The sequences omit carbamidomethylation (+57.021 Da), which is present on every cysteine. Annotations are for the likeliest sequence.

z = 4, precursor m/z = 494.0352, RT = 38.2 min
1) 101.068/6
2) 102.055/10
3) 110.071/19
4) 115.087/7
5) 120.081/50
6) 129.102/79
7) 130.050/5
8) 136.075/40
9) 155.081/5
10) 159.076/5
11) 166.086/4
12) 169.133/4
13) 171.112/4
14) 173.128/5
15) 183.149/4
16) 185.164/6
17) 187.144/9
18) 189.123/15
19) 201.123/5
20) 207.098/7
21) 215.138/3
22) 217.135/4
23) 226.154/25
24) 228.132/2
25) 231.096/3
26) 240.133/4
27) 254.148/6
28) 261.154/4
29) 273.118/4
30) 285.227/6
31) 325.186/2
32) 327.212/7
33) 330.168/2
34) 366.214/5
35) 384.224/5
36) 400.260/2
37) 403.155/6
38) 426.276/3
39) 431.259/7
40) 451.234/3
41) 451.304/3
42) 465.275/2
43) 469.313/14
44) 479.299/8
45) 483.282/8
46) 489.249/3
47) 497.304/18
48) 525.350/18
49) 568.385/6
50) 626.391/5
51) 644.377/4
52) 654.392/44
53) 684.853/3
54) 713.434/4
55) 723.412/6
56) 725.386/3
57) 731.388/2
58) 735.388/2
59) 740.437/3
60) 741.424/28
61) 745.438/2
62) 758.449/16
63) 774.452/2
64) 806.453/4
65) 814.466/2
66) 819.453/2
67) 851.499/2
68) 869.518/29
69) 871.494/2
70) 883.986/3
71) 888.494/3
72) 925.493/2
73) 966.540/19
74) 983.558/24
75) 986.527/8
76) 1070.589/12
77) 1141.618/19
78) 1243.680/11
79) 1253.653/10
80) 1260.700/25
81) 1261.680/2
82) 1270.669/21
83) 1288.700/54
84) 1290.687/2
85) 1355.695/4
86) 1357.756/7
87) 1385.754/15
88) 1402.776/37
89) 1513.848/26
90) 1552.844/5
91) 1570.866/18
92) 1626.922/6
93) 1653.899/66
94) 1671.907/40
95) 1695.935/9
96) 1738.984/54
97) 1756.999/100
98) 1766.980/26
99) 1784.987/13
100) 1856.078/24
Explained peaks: y2 189.123; b2 171.112; b3 327.212; b4 426.276; b5 525.350; b6 654.392; b7 741.424; b8 869.518; b9 983.558; b10 1070.589; b11 1141.618; b12 1288.700; b13 1385.754; b14 1513.848; b15 1570.866; b16 1671.907; b17 1784.987; b7-18 723.412; b8-18 851.499; b9-17 966.540; b9-18^2 483.282; b12-18 1270.669; b15-18 1552.844; b16-18 1653.899; b17-18 1766.980; b17-18^2 883.986; a12 1260.700; a13 1357.756; a17 1756.999; int(SA) 159.076; int(TI-28) 187.144; int(TI) 215.138; int(PK) 226.154; int(NSA) 273.118; int(PKGT) 384.224; int(PKGTI) 497.304; immonium E 102.055; immonium F 120.081
Peptide call: VARVVESKNSAFPKGTIVA
P(correct): 99%
Mass error: +0.6 ppm
Explained intensity: 60%
Backbone bonds with an ion: 16 of 18
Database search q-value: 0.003
From protein: Prostaglandin reductase 1 (Ptgr1, Q91YR9)
Position in protein: 68-86
Precursor neutral mass: 1972.112 Da
Residues whose order the peaks leave open: V1-A2, V18-A19

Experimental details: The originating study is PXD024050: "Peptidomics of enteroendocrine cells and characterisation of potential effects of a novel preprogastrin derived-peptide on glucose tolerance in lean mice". The specimen is from Mus musculus. Peptides analyzed as is, no protease digest. For these measurements the instrument was Q Exactive.